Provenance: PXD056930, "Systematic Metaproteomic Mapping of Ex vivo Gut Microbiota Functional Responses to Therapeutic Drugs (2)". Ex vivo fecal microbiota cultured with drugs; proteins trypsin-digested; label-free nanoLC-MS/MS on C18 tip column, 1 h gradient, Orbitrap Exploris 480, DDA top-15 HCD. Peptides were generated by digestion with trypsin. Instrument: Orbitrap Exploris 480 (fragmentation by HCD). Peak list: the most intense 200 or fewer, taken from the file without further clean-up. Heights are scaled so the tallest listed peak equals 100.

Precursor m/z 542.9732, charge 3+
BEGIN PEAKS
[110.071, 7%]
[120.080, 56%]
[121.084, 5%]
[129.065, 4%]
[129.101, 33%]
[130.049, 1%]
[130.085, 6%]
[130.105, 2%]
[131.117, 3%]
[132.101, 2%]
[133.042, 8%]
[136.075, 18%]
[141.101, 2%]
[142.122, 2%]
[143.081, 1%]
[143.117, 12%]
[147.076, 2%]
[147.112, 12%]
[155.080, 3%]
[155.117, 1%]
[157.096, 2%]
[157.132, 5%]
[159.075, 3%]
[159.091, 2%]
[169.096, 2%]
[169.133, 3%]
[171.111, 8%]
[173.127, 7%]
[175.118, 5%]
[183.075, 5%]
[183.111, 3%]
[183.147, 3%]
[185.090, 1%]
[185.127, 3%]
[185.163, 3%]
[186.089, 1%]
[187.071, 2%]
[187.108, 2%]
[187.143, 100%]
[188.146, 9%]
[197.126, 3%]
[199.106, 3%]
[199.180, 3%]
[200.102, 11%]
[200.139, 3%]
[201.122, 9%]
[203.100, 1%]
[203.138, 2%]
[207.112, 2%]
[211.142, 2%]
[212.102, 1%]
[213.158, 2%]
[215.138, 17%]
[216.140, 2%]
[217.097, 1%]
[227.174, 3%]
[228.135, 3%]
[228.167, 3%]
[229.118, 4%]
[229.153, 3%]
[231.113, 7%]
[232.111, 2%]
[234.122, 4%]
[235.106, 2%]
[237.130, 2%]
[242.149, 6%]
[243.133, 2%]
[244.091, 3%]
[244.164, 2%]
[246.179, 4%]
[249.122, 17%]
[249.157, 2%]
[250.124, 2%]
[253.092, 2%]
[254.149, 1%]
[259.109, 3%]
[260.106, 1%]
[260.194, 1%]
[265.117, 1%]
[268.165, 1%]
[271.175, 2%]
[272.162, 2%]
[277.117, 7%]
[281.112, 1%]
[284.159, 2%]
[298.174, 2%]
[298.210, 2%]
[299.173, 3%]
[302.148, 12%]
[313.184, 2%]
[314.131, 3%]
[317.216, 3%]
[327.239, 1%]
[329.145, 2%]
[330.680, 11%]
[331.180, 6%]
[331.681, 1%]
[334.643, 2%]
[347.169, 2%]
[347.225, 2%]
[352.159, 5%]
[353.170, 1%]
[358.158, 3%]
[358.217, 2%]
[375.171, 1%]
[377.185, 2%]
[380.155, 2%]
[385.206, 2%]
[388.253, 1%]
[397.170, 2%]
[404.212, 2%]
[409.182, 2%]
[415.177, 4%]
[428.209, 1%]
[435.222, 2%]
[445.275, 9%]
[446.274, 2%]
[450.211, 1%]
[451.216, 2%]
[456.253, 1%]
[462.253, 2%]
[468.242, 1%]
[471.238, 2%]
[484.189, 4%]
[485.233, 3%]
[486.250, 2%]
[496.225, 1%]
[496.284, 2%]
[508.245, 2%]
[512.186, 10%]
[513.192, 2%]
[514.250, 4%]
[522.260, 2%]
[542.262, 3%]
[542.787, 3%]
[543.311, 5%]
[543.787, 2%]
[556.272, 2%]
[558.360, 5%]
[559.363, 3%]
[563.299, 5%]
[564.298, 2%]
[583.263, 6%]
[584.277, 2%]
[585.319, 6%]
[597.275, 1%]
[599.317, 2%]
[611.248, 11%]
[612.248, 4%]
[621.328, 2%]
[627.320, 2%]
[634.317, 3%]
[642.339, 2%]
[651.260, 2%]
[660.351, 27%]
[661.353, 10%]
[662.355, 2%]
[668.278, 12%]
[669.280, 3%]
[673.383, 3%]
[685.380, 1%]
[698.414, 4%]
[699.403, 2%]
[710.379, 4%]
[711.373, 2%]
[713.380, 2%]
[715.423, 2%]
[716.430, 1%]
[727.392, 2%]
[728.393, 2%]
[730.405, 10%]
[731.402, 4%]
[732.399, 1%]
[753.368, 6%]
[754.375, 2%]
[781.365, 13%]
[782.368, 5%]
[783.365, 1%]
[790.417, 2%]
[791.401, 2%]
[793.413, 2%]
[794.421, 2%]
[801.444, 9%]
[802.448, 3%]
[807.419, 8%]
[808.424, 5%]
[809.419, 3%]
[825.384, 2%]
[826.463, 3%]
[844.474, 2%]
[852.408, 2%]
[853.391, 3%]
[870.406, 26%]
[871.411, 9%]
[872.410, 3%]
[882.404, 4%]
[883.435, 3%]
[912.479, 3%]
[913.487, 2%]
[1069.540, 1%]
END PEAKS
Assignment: VKVEELQAGDIGAAVK
Chance of being right: 0.90
Modifications: none
Monoisotopic mass: 1625.8988 Da
Precursor error: -0.7 ppm
Intensity explained: 15%
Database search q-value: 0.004
Observed mass: 1625.898 Da
Fragment ions:
* 129.101 = y1-H2O
* 147.112 = y1
* 730.405 = y8
* 445.275 = y5
* 801.444 = y9
* 130.085 = y1-NH3
* 585.319 = b5
* 558.360 = y6
* 246.179 = y2
* 698.414 = b6
* 731.402 = y8+i
* 802.448 = y9+i
* 228.167 = b2
* 673.383 = y7
* 559.363 = y6+i
* 826.463 = b7
* 317.216 = y3
* 912.479 = y10-NH3
* 229.153 = y2-NH3
* 130.105 = y1-H2O+i
* 913.487 = y10-NH3+i
* 713.380 = y8-NH3
* 446.274 = y5+i
* 211.142 = b2-NH3
* 284.159 = b5-H2O(2+)
* 732.399 = y8+2i
* 155.117 = b3-H2O(2+)
* 327.239 = b3
* 1069.540 = b10
* 456.253 = y10-H2O(2+)
* 388.253 = y4